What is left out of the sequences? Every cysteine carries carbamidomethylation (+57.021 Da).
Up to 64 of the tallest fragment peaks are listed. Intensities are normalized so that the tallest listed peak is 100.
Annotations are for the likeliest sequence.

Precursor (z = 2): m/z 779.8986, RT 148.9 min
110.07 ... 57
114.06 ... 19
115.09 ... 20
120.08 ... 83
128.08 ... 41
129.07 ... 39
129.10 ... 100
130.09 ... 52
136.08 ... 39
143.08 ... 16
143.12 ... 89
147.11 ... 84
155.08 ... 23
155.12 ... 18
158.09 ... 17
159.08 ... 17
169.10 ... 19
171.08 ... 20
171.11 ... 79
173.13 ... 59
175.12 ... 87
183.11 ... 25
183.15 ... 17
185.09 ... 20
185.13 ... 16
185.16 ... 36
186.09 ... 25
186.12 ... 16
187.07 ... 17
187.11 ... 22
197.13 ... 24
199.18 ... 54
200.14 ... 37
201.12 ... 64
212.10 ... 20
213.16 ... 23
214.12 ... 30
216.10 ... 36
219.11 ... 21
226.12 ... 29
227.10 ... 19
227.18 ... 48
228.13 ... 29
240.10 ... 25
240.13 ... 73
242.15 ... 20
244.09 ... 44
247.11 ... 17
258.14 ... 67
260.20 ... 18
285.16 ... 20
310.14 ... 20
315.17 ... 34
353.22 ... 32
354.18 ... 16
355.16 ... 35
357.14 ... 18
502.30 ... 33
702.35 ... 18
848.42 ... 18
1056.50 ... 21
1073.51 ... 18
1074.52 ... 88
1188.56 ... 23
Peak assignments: 129.10 = y1-H2O, 130.09 = y1-NH3, 143.12 = a2, 147.11 = y1, 171.11 = b2, 240.13 = b3-H2O, 258.14 = b3, 260.20 = y2, 315.17 = SLN internal, 353.22 = b4-H2O, 355.16 = PEQ internal, 502.30 = y4, 848.42 = y6, 1056.50 = y8-H2O, 1074.52 = y8, 1188.56 = y9
Possible peptides: {"GISLNPEQW(+31.99)NQLK": 0.85}
PTMs: dioxidation on W9; Formula: C68H107N19O23; Precursor mass error: +2.5 ppm; Bond coverage: 8 of 12; Protein match: Activated RNA polymerase II transcriptional coactivator p15 (SUB1, A0A674HLR3); Position in protein: 101-113; Order taken from the database: G1-I2, P6-E7, Q8-W9, N10-Q11

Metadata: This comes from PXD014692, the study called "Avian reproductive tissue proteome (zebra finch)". The material is from Taeniopygia guttata. Experimental condition: run type: fraction series; extract: RIPA buffer protein extract, SDS-PAGE in-gel tryptic digest. Cleaved with trypsin. Tandem mass spectra were obtained on Q Exactive by means of HCD fragmentation.